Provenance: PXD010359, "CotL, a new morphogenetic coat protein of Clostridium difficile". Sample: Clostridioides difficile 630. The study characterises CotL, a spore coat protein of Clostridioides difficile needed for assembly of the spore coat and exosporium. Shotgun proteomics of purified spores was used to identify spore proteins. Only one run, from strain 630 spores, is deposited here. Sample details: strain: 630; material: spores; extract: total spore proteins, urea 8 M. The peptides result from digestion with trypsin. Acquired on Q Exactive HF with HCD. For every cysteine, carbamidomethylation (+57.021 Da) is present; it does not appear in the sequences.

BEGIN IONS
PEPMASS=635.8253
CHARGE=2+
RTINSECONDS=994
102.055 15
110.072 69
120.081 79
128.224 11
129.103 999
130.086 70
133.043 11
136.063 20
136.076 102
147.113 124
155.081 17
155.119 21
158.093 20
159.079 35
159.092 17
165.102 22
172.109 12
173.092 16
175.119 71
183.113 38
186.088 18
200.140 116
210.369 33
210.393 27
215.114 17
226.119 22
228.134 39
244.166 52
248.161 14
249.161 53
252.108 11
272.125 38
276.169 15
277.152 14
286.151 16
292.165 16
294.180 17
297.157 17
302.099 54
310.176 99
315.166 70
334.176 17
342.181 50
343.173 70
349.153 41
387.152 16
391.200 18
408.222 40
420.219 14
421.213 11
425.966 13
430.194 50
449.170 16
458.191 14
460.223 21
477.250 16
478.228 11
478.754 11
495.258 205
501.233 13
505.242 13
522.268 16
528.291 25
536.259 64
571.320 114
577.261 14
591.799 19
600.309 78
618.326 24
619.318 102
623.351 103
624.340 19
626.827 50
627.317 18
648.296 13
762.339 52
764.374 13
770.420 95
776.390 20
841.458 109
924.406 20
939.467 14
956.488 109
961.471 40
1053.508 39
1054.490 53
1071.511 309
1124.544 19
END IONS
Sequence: AKDDAFKGQYK
Certainty: 99%
PTMs: none
Elemental formula: C57H87N15O18
Explained intensity: 70%
Cleavages seen: 9 of 10
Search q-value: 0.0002
From protein: Ion-translocating oxidoreductase complex subunit G (rnfG, Q18AZ9)
Protein positions: 129-139
Organism: Clostridioides difficile
Stretches of unproven order: G8-Q9
Identified fragments: 120.08 immonium F; 129.10 y1-H2O; 130.09 y1-NH3; 136.08 immonium Y; 147.11 y1; 158.09 int. GQ-CO; 183.11 b2-NH3; 186.09 int. GQ; 200.14 b2; 276.17 int. FK; 292.17 y2-H2O; 297.16 b3-H2O; 302.10 int. DDA; 310.18 y2; 315.17 b3; 349.15 int. GQY; 421.21 y3-NH3; 430.19 b4; 449.17 int. DDAF; 478.23 y4-NH3; 495.26 y4; 501.23 b5; 536.26 y9++; 591.80 y10-NH3++; 600.31 y10++; 623.35 y5; 626.83 p-H2O++; 627.32 p-NH3++; 648.30 b6; 770.42 y6; 776.39 b7; 841.46 y7; 939.47 y8-NH3; 956.49 y8; 961.47 b9; 1053.51 y9-H2O; 1054.49 y9-NH3; 1071.51 y9; 1124.54 b10